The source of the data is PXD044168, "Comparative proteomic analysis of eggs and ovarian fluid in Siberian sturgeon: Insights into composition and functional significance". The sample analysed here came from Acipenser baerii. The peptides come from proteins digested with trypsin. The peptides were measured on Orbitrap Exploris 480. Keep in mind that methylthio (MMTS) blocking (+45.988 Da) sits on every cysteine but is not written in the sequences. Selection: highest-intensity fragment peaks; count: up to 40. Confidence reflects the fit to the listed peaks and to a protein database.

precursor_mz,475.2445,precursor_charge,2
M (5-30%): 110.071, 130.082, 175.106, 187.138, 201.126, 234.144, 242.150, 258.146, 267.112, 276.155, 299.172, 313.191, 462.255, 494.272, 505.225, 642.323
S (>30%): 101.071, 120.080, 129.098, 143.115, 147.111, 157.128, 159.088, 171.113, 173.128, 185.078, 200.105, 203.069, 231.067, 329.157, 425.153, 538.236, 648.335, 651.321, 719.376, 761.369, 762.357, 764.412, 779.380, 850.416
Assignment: VAQLICEK
Probability correct: 99%
Mods: only the fixed ones
Elemental formula: C40H72N10O12S2
Theoretical neutral mass: 948.4773 Da
Explained intensity: 52%
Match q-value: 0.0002
Precursor neutral mass: 948.474 Da
Stretches of unproven order: none
Fragment assignments:
a2	143.115
y3	425.153
y7	850.416
y5	651.321
y6-NH3	762.357
y4	538.236
y1	147.111
imm Q	101.071
b2	171.113
y6	779.380
y6-H2O	761.369
int AQ	200.105
b3	299.172
y2-H2O	258.146
int QL	242.150
y2	276.155